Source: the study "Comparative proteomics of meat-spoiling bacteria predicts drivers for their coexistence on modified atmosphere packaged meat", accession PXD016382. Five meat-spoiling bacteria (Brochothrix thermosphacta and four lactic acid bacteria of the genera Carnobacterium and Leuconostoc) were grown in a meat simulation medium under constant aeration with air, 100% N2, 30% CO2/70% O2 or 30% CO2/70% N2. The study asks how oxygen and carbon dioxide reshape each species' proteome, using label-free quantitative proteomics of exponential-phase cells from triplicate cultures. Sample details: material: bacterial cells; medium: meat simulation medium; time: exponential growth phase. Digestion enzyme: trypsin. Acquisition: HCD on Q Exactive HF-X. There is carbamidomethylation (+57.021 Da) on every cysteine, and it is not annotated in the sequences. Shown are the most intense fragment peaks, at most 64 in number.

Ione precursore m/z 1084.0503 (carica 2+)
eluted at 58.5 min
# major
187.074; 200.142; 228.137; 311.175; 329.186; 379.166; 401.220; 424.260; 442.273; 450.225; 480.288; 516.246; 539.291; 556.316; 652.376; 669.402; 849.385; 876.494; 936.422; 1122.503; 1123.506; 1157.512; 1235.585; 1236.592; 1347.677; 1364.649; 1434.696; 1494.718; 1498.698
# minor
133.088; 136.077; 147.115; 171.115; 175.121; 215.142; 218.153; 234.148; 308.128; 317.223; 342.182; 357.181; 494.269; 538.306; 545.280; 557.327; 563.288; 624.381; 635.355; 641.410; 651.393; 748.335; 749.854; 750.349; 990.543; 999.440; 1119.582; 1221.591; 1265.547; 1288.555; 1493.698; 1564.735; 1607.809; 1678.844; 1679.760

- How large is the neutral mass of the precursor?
  Result 2166.086 Da; calc: (m/z − 1.00728) × 2.

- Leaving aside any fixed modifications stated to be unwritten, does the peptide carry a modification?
  Yes, it has oxidation on M13.

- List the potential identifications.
  NITLNIPLMSASM(ox)DTVTDSK (secure)

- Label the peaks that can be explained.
  y1 = 147.115; a2 = 200.142; internal IT = 215.142; b2 = 228.137; y2 = 234.148; b3-18 = 311.175; b3 = 329.186; b4-18 = 424.260; b4 = 442.273; y4 = 450.225; b5-18 = 538.306; b5-17 = 539.291; b5 = 556.316; a6 = 641.410; b6-18 = 651.393; b6-17 = 652.376; b6 = 669.402; y14^2 = 749.854; y14^2+i = 750.349; y9 = 999.440; y11 = 1157.512; y12 = 1288.555; y14-64 = 1434.696; y14 = 1498.698
Probable second peptide in the scan: GLGEMDAEQLWSTTMDPER, charge 2, m/z 1083.49; its peaks: b2 = 171.115; y1 = 175.121; b4 = 357.181; y3 = 401.220; y4 = 516.246; y6 = 748.335; y7 = 849.385; y8 = 936.422; y9 = 1122.503; y10 = 1235.585